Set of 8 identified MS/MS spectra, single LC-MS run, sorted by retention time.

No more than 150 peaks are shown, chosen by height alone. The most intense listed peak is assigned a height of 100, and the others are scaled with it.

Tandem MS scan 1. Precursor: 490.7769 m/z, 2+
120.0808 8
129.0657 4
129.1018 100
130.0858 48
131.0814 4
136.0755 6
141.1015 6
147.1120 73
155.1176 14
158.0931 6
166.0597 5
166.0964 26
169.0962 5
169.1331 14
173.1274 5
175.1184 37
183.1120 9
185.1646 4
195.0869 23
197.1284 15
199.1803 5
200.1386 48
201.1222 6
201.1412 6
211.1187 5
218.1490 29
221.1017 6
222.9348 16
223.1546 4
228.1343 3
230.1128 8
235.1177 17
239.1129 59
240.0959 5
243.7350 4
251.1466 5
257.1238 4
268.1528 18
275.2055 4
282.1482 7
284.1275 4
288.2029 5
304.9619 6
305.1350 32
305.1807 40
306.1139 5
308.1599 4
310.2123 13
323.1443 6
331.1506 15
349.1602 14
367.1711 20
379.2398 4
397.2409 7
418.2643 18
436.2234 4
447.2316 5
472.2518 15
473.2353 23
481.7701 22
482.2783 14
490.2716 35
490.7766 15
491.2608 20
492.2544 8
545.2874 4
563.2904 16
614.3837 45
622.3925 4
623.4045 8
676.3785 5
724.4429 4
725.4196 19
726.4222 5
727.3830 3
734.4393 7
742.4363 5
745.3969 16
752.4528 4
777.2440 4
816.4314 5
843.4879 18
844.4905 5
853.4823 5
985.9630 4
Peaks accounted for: 129.10 = y1-H2O, 147.11 = y1, 239.11 = b2, 130.09 = y1-NH3, 200.14 = y2-H2O, 614.38 = y6, 305.18 = y3, 218.15 = y2, 481.77 = p-H2O^2+, 367.17 = b3, 725.42 = y7-NH3, 418.26 = y4, 843.49 = y8, 563.29 = b5, 745.40 = b7-H2O, 197.13 = internal PV, 490.78 = p^2+, 349.16 = b3-H2O, 169.13 = internal PV-CO, 310.21 = internal PVL, 230.11 = internal TQ, 397.24 = internal PVLS, 282.15 = b5^2+, 221.10 = b2-H2O, 201.14 = y2-H2O isotope, 201.12 = y2-NH3, 742.44 = y7, 211.12 = a2, 726.42 = y7-NH3 isotope, 844.49 = y8 isotope, 816.43 = b8-H2O, 676.38 = b6
Proposed sequence: HTQPVLSAK
Confidence: 99%
Matched intensity: 59%; Observed mass: 979.539 Da

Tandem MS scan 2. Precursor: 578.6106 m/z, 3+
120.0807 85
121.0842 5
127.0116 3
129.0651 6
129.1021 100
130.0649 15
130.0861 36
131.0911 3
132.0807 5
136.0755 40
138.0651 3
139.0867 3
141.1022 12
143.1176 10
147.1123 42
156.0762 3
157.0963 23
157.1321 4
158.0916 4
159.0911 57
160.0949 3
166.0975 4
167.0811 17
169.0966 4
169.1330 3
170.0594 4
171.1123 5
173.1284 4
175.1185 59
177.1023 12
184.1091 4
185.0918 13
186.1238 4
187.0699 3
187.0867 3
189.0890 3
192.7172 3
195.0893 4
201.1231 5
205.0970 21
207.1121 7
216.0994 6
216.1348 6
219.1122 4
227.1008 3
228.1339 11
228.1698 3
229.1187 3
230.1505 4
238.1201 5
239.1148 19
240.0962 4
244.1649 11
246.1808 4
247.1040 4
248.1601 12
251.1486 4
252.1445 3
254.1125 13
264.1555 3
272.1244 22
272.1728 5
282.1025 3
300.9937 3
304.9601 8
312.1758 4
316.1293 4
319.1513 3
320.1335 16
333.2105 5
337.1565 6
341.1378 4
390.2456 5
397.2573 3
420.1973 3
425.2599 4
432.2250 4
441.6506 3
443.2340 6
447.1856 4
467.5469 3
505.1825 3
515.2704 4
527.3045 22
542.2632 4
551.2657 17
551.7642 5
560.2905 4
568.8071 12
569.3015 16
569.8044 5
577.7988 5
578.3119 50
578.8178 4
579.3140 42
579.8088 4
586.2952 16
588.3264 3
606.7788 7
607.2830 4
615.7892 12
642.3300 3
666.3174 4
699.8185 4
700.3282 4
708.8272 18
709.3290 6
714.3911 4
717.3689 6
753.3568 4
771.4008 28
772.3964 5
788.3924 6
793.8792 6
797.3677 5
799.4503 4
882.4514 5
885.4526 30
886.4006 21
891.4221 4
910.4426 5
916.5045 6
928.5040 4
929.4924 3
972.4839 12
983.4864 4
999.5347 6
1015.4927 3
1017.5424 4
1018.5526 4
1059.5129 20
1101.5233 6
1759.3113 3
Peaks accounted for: 120.08 = imm(F), 175.12 = y1, 159.09 = imm(W), 527.30 = y4, 886.40 = y7, 205.10 = b2, 708.83 = y11^2+, 551.27 = y9^2+, 615.79 = y10^2+, 177.10 = a2, 606.78 = y10-H2O^2+, 709.33 = y11^2+ isotope, 1101.52 = y9, 793.88 = y13^2+, 390.25 = y3, 551.76 = y9^2+ isotope, 121.08 = imm(F) isotope, 753.36 = y6-H2O, 607.28 = y10-H2O^2+ isotope, 699.82 = y11-H2O^2+, 158.09 = y1-NH3, 542.26 = y9-H2O^2+, 187.09 = b2-H2O, 264.16 = y4^2+, 642.33 = y5, 160.09 = imm(W) isotope
Proposed sequence: FGLWESKDEDHSKR
Confidence: 99%
Matched intensity: 29%; Observed mass: 1732.810 Da

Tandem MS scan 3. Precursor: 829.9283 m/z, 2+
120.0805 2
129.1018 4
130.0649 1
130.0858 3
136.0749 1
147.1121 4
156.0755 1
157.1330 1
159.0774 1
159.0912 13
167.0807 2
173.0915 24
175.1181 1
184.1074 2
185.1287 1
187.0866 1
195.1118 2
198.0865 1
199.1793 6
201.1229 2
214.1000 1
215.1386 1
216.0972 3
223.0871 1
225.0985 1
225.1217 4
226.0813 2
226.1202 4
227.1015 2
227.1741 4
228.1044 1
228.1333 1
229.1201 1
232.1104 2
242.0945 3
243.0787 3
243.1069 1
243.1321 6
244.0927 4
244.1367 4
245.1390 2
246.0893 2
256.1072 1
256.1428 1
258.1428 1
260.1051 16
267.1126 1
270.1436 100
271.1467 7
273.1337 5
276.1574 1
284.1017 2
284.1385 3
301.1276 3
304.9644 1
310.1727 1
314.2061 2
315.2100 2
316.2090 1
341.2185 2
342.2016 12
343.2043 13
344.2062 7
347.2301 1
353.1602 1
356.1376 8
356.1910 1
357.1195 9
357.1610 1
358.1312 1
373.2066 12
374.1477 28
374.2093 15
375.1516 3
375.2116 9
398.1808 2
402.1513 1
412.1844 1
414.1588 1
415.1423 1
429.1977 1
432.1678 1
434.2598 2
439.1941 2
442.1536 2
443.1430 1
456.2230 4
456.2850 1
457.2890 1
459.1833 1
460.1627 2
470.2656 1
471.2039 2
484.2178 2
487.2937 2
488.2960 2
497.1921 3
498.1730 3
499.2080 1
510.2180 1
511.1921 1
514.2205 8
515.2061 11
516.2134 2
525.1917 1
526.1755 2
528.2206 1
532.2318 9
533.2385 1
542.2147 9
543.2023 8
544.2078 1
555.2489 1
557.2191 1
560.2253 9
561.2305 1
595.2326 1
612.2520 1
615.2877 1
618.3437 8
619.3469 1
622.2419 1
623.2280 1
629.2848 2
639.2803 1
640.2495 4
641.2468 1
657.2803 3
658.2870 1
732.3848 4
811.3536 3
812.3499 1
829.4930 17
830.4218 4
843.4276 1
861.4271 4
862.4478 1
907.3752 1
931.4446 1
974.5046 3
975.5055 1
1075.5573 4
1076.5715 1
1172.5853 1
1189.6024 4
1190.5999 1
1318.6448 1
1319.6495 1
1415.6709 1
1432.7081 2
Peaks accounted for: 618.34 = y6, 199.18 = a2, 129.10 = y1-H2O, 861.43 = y8, 732.38 = y7, 227.17 = b2, 1075.56 = y10, 1189.60 = y11, 147.11 = y1, 974.50 = y9, 130.09 = y1-NH3, 341.22 = b3, 434.26 = y4, 619.35 = y6 isotope, 347.23 = y3, 1318.64 = y12, 975.51 = y9 isotope, 1190.60 = y11 isotope, 1415.67 = y13-NH3, 1319.65 = y12 isotope
Proposed sequence: LLNENTLENPSSSLK
Confidence: 90%
Matched intensity: 10%; Observed mass: 1657.842 Da

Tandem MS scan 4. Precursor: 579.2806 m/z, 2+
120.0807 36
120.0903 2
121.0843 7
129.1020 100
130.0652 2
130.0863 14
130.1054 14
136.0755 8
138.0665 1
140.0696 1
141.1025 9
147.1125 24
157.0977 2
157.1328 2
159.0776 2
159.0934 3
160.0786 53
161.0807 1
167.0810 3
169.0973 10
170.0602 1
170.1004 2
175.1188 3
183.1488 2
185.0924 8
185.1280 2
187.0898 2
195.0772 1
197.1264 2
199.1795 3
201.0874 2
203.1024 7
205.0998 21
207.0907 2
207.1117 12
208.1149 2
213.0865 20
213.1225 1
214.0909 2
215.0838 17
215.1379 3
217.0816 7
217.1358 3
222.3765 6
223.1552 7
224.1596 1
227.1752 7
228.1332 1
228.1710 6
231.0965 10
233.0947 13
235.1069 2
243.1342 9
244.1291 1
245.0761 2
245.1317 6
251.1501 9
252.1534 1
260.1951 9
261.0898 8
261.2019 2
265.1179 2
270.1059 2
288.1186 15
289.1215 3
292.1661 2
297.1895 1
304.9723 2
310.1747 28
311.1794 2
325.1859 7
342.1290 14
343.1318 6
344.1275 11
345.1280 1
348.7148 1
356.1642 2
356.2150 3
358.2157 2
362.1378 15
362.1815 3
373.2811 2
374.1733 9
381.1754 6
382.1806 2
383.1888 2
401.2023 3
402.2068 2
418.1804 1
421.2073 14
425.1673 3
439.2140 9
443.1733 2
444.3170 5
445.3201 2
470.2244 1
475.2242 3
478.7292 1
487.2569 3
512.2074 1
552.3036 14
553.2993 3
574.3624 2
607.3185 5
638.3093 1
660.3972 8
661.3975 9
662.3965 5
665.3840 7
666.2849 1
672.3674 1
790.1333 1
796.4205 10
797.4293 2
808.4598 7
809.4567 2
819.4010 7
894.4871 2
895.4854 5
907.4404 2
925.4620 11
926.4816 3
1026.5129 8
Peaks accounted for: 129.10 = y1-H2O, 310.17 = y2, 147.11 = y1, 205.10 = a2, 215.08 = b2-H2O, 362.14 = b3, 130.11 = y1-H2O isotope, 552.30 = y4, 130.09 = y1-NH3, 421.21 = y3-H2O, 233.09 = b2, 344.13 = b3-H2O, 925.46 = y7, 796.42 = y6, 374.17 = internal EMI, 439.21 = y3, 136.08 = imm(Y), 1026.51 = y8, 665.38 = y5, 487.26 = internal EMIL, 356.22 = internal ILE, 292.17 = y2-H2O, 311.18 = y2 isotope, 356.16 = internal EMI-H2O, 797.43 = y6 isotope, 907.44 = y7-H2O, 358.22 = internal MIL, 345.13 = b3-H2O isotope
Proposed sequence: MTEMILEYK
Confidence: 99%
Matched intensity: 44%; Observed mass: 1156.547 Da

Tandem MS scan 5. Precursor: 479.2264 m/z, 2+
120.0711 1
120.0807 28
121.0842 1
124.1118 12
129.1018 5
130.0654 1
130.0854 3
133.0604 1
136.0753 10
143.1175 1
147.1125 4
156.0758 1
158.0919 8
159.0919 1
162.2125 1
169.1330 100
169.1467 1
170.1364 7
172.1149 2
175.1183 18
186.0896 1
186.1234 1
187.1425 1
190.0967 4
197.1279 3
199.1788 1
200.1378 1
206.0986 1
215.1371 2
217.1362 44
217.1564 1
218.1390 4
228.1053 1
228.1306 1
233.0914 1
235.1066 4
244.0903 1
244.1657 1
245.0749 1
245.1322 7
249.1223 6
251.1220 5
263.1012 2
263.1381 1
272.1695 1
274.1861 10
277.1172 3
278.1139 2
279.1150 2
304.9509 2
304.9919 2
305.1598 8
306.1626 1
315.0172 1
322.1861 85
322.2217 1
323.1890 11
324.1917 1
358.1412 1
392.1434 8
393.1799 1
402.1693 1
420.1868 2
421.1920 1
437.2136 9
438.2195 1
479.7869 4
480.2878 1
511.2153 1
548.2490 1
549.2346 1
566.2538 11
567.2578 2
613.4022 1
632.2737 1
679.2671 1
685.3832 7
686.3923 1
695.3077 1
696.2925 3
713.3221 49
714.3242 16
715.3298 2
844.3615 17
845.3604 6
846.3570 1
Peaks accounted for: 322.19 = y2, 713.32 = y5, 217.14 = a2, 120.08 = imm(F), 175.12 = y1, 844.36 = y6, 714.32 = y5 isotope, 566.25 = y4, 323.19 = y2 isotope, 437.21 = y3, 392.14 = internal FED, 158.09 = y1-NH3, 305.16 = y2-NH3, 245.13 = b2, 249.12 = internal FE-CO, 845.36 = y6 isotope, 251.12 = internal MF-CO, 235.11 = internal DF-CO, 218.14 = a2 isotope, 277.12 = internal FE, 696.29 = y5-NH3, 715.33 = y5 2nd isotope, 263.10 = internal DF, 567.26 = y4 isotope, 420.19 = y3-NH3, 279.12 = internal MF, 548.25 = y4-H2O, 438.22 = y3 isotope, 121.08 = imm(F) isotope, 846.36 = y6 2nd isotope, 306.16 = y2-NH3 isotope, 324.19 = y2 2nd isotope, 245.07 = internal ED, 421.19 = y3-NH3 isotope, 695.31 = y5-H2O
Proposed sequence: LMFEDFR
Confidence: 99%
Matched intensity: 64%; Observed mass: 956.438 Da

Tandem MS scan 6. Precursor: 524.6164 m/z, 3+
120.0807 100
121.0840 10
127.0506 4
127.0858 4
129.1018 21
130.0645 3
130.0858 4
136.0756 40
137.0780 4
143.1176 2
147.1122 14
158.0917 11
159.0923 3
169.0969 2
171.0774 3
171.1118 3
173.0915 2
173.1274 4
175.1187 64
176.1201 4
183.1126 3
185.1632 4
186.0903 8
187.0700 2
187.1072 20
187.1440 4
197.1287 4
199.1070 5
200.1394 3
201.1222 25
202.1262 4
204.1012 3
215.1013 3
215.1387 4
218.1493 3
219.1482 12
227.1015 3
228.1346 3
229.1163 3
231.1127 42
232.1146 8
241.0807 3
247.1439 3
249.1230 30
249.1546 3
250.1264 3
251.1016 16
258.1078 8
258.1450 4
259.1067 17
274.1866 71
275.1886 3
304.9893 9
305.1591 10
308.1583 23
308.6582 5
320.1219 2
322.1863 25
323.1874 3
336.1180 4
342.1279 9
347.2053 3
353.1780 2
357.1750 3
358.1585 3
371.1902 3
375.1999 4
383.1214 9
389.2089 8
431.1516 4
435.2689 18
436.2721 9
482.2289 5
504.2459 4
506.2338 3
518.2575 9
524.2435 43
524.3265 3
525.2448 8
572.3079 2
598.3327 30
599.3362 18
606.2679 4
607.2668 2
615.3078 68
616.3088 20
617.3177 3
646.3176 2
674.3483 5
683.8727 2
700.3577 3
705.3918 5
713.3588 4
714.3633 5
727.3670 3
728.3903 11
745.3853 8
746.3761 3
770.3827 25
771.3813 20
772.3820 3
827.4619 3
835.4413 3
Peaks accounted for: 120.08 = imm(F), 274.19 = y2, 615.31 = y5, 175.12 = y1, 308.16 = y5^2+, 187.11 = internal DV-CO, 616.31 = y5 isotope, 219.15 = a2, 158.09 = y1-NH3, 728.39 = y6, 121.08 = imm(F) isotope, 518.26 = y4, 342.13 = internal PED, 389.21 = y3, 258.11 = internal QE, 745.39 = b7, 199.11 = internal PE-CO, 674.35 = b6, 308.66 = y5^2+ isotope, 176.12 = y1 isotope, 504.25 = b4, 375.20 = b3, 371.19 = internal QEL, 247.14 = b2, 171.11 = internal LG, 200.14 = internal VQ-CO, 275.19 = y2 isotope, 617.32 = y5 2nd isotope, 227.10 = internal PE, 228.13 = internal VQ, 357.18 = internal VQE, 347.21 = a3, 215.10 = internal DV, 727.37 = b7-H2O, 827.46 = y7, 353.18 = internal QEL-H2O, 143.12 = internal LG-CO
Proposed sequence: FVQELGAVLPEDVR
Confidence: 99%
Matched intensity: 47%; Observed mass: 1570.827 Da

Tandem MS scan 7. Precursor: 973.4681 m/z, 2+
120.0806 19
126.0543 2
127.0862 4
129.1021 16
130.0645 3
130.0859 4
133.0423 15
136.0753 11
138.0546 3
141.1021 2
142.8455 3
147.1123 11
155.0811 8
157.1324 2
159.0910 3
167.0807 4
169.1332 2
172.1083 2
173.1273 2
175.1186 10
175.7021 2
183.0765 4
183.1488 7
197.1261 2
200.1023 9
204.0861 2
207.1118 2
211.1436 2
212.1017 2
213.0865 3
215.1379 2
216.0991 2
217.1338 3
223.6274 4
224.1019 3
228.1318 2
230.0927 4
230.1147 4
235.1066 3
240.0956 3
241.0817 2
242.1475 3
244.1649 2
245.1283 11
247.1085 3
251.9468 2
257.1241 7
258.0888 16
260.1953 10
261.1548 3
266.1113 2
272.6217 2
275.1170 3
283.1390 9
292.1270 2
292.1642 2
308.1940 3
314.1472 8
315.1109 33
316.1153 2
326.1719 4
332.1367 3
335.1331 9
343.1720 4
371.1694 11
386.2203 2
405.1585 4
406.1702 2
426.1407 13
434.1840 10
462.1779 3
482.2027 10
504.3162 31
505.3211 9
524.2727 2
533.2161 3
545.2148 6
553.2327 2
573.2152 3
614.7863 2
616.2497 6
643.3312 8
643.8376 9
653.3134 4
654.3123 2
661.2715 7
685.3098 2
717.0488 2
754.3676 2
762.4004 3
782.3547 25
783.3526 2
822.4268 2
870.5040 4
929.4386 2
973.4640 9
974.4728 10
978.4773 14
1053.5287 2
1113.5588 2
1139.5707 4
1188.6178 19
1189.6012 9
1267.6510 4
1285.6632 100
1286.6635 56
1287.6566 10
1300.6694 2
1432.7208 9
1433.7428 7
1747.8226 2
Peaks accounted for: 1285.66 = y11, 1286.66 = y11 isotope, 315.11 = internal GPC(+57.02), 504.32 = y4, 120.08 = imm(F), 1188.62 = y10, 129.10 = y1-H2O, 133.04 = imm(C(cam)), 978.48 = y8, 147.11 = y1, 1287.66 = y11 2nd isotope, 260.20 = y2, 505.32 = y4 isotope, 283.14 = internal QGP, 200.10 = b2, 643.84 = y11^2+ isotope, 973.46 = p^2+, 1432.72 = y12, 643.33 = y11^2+, 257.12 = b3, 661.27 = b6, 130.09 = y1-NH3, 653.31 = internal PPLSEE, 405.16 = internal PC(+57.02)F, 1267.65 = y11-H2O, 183.08 = b2-NH3, 762.40 = y6, 240.10 = b3-NH3, 462.18 = internal GPC(+57.02)F, 308.19 = internal PPL, 654.31 = internal PPLSEE isotope, 172.11 = a2, 929.44 = y16-NH3^2+, 316.12 = internal GPC(+57.02) isotope, 524.27 = internal PPLSE
Proposed sequence: AQGPC(+57.02)FPPLSEEEPFLK
Confidence: 99%
Matched intensity: 58%; Observed mass: 1944.922 Da

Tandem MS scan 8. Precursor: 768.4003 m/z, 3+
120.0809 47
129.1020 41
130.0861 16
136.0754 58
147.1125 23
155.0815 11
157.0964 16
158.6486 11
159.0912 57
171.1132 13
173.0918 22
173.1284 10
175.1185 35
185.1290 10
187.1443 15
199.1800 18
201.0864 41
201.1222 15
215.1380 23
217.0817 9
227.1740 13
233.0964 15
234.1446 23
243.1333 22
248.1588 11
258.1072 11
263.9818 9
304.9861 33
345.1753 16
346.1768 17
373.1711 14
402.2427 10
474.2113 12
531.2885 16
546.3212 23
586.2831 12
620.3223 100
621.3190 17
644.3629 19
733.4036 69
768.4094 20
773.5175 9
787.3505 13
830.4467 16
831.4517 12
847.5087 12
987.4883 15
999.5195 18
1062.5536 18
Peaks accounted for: 620.32 = y6, 733.40 = y7, 201.09 = b2, 129.10 = y1-H2O, 147.11 = y1, 173.09 = a2, 1062.55 = y10, 999.52 = b10, 130.09 = y1-NH3, 373.17 = internal IGSD, 787.35 = b8, 586.28 = b6, 248.16 = y2
Proposed sequence: AEASNINSVIIETDIIGSDLTK
Confidence: 90%
Matched intensity: 37%; Observed mass: 2302.179 Da

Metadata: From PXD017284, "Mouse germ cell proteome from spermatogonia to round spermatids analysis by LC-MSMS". The biological source of the sample is Mus musculus. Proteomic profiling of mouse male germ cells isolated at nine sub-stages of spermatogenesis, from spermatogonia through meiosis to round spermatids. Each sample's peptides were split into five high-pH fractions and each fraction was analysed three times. Sample conditions: material: male germ cells; fraction: fraction 2. Digested with trypsin. These are HCD spectra acquired on Q Exactive HF.